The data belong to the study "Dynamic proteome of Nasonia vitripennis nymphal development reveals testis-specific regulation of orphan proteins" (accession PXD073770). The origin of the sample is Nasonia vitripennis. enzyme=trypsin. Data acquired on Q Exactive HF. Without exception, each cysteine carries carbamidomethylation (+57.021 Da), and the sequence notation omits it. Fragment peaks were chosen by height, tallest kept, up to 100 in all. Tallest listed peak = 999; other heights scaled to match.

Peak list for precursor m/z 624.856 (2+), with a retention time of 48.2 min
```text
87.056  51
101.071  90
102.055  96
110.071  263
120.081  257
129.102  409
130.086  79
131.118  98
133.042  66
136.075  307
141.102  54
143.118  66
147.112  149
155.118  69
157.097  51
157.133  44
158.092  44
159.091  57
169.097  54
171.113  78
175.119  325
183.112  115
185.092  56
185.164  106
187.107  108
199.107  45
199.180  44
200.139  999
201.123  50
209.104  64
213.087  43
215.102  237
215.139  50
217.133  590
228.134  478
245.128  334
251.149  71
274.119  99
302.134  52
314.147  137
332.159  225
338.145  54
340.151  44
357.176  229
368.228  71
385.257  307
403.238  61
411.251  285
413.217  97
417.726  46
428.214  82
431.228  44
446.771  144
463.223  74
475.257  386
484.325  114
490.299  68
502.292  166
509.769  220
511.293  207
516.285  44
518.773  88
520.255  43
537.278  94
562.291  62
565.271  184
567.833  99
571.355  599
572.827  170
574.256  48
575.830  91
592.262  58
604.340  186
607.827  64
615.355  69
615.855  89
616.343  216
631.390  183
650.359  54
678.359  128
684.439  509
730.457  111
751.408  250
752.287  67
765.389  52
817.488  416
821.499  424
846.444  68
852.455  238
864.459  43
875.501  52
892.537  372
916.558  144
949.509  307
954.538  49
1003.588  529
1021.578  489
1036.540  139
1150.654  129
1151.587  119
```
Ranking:
  NIEAHLSVPLR: secure, 99%
Chemical formula: C55H93N17O16
Explained intensity: 48%
Bonds covered: 9 of 10
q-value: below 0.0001
Protein match: Apolipophorins (100120378, A0A7M7G5E8)
Organism: Nasonia vitripennis
Assignments:
200.139,a2+
571.355,y5+
684.439,y6+
1021.578,y9+
228.134,b2+
821.499,y7+
892.537,y8+
175.119,y1+
385.257,y3+
411.251,y7++
110.071,immonium H
357.176,b3+
616.343,parent-NH3++
511.293,y9++
565.271,b5+
502.292,y9-H2O++
446.771,y8++
678.359,b6+
183.112,internal LS-H2O
484.325,y4+
187.107,internal SV
567.833,y10++
102.055,immonium E
537.278,a5+
615.855,parent-H2O++
428.214,b4+
251.149,internal HL
368.228,y3-NH3+
846.444,b8-H2O+
209.104,internal AH
169.097,internal SV-H2O
650.359,a6+
338.145,internal EAH
875.501,y8-NH3+
765.389,b7+
87.056,a1+
201.123,internal LS
340.151,b3-NH3+
158.092,y1-NH3+
864.459,b8+
Likely interfering peptide: VDSPTFNTTLR (2+), giving b2+ 215.102, b3+ 302.134, y4+ 490.299, y5+ 604.340, y6+ 751.408, y7+ 852.455, y8+ 949.509, y9+ 1036.540